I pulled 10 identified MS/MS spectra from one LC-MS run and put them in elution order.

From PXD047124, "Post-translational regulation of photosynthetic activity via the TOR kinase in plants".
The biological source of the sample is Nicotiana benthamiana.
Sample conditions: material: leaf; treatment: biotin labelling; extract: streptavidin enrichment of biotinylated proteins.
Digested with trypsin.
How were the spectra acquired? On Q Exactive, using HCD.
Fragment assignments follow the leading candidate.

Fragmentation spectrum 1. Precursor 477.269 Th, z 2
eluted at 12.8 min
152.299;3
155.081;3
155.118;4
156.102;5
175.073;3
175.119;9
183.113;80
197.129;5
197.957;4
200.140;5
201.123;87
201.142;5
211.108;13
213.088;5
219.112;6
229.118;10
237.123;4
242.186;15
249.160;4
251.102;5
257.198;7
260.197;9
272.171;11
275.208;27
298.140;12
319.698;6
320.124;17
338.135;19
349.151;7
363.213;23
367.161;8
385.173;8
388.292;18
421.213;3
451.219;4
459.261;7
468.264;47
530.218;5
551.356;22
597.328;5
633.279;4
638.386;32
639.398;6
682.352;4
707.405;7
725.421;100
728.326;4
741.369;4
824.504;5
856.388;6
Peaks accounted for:
- 175.073: internal SS
- 201.123: a2
- 211.108: b2-H2O
- 229.118: b2
- 242.186: internal LK
- 251.102: internal SY
- 257.198: y2-H2O
- 275.208: y2
- 298.140: b3-H2O
- 319.698: y5²⁺
- 320.124: internal SSY-H2O
- 338.135: internal SSY
- 363.213: y6²⁺
- 385.173: b4-H2O
- 388.292: y3
- 451.219: internal SSYL
- 468.264: precursor-H2O²⁺
- 551.356: y4
- 638.386: y5
- 707.405: y6-H2O
- 725.421: y6
Ranked matches:
  EVSSYLKK | 99%
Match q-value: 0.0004

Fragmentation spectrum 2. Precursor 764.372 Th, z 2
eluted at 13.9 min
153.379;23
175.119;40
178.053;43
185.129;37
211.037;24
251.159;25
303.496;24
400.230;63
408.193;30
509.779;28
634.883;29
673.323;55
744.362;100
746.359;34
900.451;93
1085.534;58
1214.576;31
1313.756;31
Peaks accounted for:
- 175.119: y1
- 185.129: b2
- 400.230: y3
- 673.323: y6
- 744.362: y7
- 900.451: y9
- 1085.534: y11
- 1214.576: y12
Ranked matches:
  LAEEGQGVASGEPQR | 99%
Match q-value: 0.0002

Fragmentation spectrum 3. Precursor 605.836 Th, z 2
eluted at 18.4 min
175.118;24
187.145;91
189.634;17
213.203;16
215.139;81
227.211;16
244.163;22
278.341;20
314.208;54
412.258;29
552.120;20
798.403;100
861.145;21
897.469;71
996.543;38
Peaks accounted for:
- 187.145: a2
- 215.139: b2
- 244.163: y2
- 314.208: b3
- 412.258: y4
- 798.403: y8
- 897.469: y9
- 996.543: y10
Ranked matches:
  TLVVGAEEPAPK | 90%
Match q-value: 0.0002

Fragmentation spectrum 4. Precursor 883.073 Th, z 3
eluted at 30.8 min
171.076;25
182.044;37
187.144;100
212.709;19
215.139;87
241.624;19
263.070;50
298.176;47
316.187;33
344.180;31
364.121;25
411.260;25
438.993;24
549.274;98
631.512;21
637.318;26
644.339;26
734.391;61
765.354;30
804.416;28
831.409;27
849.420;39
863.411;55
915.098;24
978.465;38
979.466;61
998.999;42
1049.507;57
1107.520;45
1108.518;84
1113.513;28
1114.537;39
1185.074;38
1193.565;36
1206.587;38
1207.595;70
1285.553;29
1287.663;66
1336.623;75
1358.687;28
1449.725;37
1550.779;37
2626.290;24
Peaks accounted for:
- 263.070: b2
- 364.121: b3
- 549.274: y4
- 644.339: y11²⁺
- 734.391: y6
- 831.409: y7-H2O
- 849.420: y7
- 863.411: y15²⁺
- 998.999: y18²⁺
- 1049.507: y19²⁺
- 1287.663: y11
- 1358.687: y12
Ranked matches:
  DM[+15.9949]TGETGTLGYM[+15.9949]APEVLDGKPYNR | 90%
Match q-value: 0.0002

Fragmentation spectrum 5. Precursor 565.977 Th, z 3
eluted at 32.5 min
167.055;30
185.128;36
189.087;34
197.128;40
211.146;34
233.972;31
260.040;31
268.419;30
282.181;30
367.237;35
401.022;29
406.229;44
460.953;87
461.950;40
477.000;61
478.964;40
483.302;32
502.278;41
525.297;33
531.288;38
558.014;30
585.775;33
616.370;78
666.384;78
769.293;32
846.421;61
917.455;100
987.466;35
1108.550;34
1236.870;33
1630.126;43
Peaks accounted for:
- 189.087: b2
- 282.181: internal PIA
- 406.229: y4
- 616.370: y6
- 666.384: b7
- 846.421: y8
- 917.455: y9
Ranked matches:
  TSVPPIAIADDPITSAK | 90%
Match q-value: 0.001

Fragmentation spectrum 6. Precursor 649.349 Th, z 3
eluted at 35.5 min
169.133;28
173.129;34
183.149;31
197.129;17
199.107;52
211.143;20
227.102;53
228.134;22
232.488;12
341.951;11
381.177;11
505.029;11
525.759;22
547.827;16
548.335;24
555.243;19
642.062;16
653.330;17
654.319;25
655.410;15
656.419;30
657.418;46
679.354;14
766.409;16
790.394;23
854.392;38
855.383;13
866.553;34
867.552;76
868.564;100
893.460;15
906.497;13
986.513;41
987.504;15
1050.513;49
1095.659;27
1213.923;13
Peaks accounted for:
- 228.134: b2
- 381.177: y3
- 525.759: y10²⁺
- 555.243: y5
- 653.330: b7-NH3
- 654.319: y6
- 766.409: b8-NH3
- 790.394: y8-CH4SO
- 854.392: y8
- 986.513: y10-CH4SO
- 1050.513: y10
Ranked matches:
  LNLSGQGLIPVAEVSSSM[+15.9949]K | 90%
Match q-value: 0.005

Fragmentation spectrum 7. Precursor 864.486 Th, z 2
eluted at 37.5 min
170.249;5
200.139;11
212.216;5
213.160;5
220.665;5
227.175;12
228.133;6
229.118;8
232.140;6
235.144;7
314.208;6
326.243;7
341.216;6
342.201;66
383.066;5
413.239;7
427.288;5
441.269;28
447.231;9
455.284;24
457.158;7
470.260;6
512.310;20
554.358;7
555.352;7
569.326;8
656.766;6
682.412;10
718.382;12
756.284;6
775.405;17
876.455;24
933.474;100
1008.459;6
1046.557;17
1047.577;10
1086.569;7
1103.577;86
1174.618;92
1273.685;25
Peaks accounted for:
- 213.160: internal LV
- 227.175: internal IL
- 228.133: internal VAG
- 229.118: b2
- 232.140: y2
- 314.208: a3
- 326.243: internal ILV
- 341.216: internal LVAG
- 342.201: b3
- 427.288: a4
- 441.269: internal DILV
- 447.231: y5
- 455.284: b4
- 554.358: b5
- 682.412: b7
- 718.382: y8
- 775.405: y9
- 876.455: y10
- 933.474: y11
- 1046.557: y12
- 1103.577: y13
- 1174.618: y14
- 1273.685: y15
Ranked matches:
  IDILVAGIGTGGTISGAGR | 99%
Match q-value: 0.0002

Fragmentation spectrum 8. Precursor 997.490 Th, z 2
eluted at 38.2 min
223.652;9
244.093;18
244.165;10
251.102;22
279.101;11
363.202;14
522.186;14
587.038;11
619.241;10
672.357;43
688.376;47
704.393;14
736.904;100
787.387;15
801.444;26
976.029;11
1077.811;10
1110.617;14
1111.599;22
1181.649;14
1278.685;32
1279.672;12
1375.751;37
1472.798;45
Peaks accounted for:
- 244.093: internal QD
- 251.102: a2
- 279.101: b2
- 363.202: internal PPPA
- 522.186: b4
- 619.241: b5
- 672.357: y6
- 688.376: y13²⁺
- 736.904: y14²⁺
- 787.387: y7
- 1110.617: y10
- 1181.649: y11
- 1278.685: y12
- 1375.751: y13
- 1472.798: y14
Ranked matches:
  DYQDPPPAPLIDPEELGK | 90%
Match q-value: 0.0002

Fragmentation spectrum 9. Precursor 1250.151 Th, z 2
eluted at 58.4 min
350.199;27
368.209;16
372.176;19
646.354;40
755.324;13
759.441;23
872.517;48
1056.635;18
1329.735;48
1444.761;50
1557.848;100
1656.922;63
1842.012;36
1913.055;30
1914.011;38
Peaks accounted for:
- 646.354: y6
- 755.324: b8-NH3
- 759.441: y7
- 872.517: y8
- 1056.635: y10
- 1329.735: y13
- 1444.761: y14
- 1557.848: y15
- 1656.922: y16
- 1842.012: y18
- 1913.055: y19
Ranked matches:
  AEATDVANAVLDGTDAILLGAETLR | 90%
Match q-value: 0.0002

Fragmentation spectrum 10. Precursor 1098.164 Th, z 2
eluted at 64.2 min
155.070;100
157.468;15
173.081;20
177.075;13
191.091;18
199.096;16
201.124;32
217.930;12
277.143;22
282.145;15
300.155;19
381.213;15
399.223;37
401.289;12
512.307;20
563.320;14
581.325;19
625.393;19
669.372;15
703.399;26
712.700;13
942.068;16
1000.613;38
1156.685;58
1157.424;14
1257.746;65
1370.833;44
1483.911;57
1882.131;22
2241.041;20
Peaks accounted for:
- 201.124: b2
- 282.145: internal PTT-H2O
- 300.155: internal PTT
- 399.223: internal PTTV
- 512.307: b5
- 625.393: internal PTTVLI
- 703.399: y7
- 1000.613: y10
- 1156.685: y12
- 1257.746: y13
- 1370.833: y14
- 1483.911: y15
- 1882.131: y19
Ranked matches:
  SLIPTTVLITGVAILESVGIAK | 90%
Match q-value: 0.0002